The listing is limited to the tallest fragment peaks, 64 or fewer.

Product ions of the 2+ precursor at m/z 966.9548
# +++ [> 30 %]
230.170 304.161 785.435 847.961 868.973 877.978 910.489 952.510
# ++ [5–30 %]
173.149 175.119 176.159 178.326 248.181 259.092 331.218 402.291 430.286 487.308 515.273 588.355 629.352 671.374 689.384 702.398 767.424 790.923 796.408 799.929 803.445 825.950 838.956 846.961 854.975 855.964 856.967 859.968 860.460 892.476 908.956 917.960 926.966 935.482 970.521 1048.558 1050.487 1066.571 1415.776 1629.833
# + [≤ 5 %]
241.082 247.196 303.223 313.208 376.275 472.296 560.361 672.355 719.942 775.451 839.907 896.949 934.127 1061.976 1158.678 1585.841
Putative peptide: [TMT6plex]-TVGTNT[Phospho]PPS[Phospho]PGFGRR, 98%
PTMs: a TMT 6/10/11-plex tag on the N-terminus, phosphorylation on T6 and phosphorylation on S9
Share of listed intensity explained: 33%
Cleavages seen: 8 of 14
Protein match: Tensin-1 (Tns1, E9Q0S6)
Position in protein: 1338-1352
Order taken from the database: P7-S9, P10-R14
Peak assignments: y1 (175.12) | intact tag (230.17) | a1 (303.22) | y2-H2O (313.21) | b1 (331.22) | a2 (402.29) | b2 (430.29) | b3 (487.31) | int. PGFGR (515.27) | a4 (560.36) | b4 (588.36) | y6-NH3 (672.36) | y6 (689.38) | b5 (702.40) | b6-H3PO4 (785.44) | parent-H3PO4 2+ (917.96) | y9-H3PO4 (952.51) | y9 (1050.49)

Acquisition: organism=Mus musculus. Sample details: strain: C57BL/6J; material: quadriceps muscle; extract: TiO2 phosphopeptide enrichment (acetyl-lysine flow-through); sex: male; mixed groups: young, aged, aged + Corylin, pooled reference. Enzyme used for proteolysis: trypsin. MS used: Orbitrap Fusion Lumos.